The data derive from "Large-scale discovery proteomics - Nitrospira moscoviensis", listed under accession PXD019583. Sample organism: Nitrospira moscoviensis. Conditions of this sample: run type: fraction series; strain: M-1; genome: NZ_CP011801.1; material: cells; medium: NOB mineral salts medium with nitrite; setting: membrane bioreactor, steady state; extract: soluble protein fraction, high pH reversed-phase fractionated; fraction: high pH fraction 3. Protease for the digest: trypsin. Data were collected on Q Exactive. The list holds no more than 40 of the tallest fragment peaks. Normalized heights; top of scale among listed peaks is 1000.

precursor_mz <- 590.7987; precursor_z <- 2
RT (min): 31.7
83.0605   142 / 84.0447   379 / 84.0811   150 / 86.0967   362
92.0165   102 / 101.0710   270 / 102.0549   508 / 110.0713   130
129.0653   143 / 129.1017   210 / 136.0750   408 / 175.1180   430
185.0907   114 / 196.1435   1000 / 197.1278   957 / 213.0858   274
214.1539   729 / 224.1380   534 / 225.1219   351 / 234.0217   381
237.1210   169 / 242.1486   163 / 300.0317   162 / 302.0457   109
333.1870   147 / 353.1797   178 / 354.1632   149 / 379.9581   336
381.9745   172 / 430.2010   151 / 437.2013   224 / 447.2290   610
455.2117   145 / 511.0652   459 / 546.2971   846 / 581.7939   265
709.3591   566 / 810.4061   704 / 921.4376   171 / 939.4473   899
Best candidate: QLETYVNSAR - secure
Chemical formula: C50H81N15O18
Matched intensity: 63%
Bonds covered: 7 of 9
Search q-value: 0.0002
Precursor neutral mass: 1179.583 Da
Order not fixed by the main ion series: Q1-L2, S8-A9
Annotation: 84.0447 [imm. E-H2O], 86.0967 [imm. L/I], 101.0710 [a1+], 102.0549 [imm. E], 136.0750 [imm. Y], 175.1180 [y1+], 214.1539 [a2+], 224.1380 [b2-H2O+], 225.1219 [b2-NH3+], 242.1486 [b2+], 333.1870 [y3+], 353.1797 [b3-H2O+], 354.1632 [b3-NH3+], 430.2010 [y4-NH3+], 447.2290 [y4+], 455.2117 [b4-NH3+], 546.2971 [y5+], 581.7939 [precursor-H2O++], 709.3591 [y6+], 810.4061 [y7+], 921.4376 [y8-H2O+], 939.4473 [y8+]